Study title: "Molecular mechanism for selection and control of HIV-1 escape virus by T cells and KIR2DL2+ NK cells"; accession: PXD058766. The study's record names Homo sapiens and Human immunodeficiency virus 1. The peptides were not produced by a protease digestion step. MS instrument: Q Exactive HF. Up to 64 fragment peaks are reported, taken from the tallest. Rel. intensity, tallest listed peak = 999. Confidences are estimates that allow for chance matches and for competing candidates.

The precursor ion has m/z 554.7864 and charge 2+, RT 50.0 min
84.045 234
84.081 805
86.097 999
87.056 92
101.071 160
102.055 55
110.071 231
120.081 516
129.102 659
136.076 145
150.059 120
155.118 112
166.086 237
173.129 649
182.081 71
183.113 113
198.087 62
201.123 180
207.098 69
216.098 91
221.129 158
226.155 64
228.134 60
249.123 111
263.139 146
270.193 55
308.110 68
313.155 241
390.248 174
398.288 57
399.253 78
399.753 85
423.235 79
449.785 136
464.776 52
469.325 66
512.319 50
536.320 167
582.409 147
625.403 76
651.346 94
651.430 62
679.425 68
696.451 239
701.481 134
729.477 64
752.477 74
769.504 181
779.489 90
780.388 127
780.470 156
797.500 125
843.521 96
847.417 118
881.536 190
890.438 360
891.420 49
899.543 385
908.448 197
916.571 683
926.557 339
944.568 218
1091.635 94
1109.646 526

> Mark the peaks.
y1+	166.09
y3+	423.24
y4+	536.32
y5+	651.35
y6+	780.39
y7+	908.45
b2+	201.12
y2-H2O+	249.12
y7-H2O+	890.44
y7-NH3+	891.42
b2-H2O+	183.11
a2+	173.13
imm(E-H2O)	84.05
imm(L/I)	86.10
imm(Q)	101.07
imm(E)	102.06
imm(F)	120.08

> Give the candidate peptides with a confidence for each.
TVQEDLRTF (0.99)
Probable second peptide in the scan: RIKAINTFF, charge 2, m/z 555.33; its peaks: b2+ 270.19, y2+ 313.16, b3+ 398.29, b4+ 469.33, b5+ 582.41, b6+ 696.45, b7+ 797.50, b8+ 944.57